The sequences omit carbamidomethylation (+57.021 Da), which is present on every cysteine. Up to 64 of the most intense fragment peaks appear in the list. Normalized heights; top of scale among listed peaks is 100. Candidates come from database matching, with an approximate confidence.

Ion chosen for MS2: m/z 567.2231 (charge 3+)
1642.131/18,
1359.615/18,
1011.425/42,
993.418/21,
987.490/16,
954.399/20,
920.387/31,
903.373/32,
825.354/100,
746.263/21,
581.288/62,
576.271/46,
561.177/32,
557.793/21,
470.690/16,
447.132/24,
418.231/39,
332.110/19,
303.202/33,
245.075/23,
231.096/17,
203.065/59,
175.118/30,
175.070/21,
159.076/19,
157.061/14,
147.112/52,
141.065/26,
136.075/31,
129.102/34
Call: SDEDNQGEDEYDGVK
ID confidence: secure, 99%
Chemical formula: C67H98N18O34
Calculated mass: 1698.6493 Da
Explained intensity: 68%
Bond coverage: 11 of 14
Protein's organism: Caenorhabditis elegans
Order taken from the database: S1-D2, D9-E10, G13-V14
Ions assigned: 129.102 y1-H2O, 136.075 Y immonium, 147.112 y1, 175.070 a2, 203.065 b2, 245.075 internal DE, 303.202 y3, 332.110 b3, 418.231 y4, 447.132 b4, 561.177 b5, 581.288 y5, 746.263 b7, 825.354 y7, 954.399 y8, 993.418 y9-H2O, 1011.425 y9

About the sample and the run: Species of origin: Caenorhabditis elegans. Sample details: material: embryos; treatment: heat stress (26 °C); extract: GFP-Trap immunoprecipitation. The proteins underwent trypsin digestion. The instrument in this experiment was Orbitrap Exploris 480; ions were fragmented by HCD.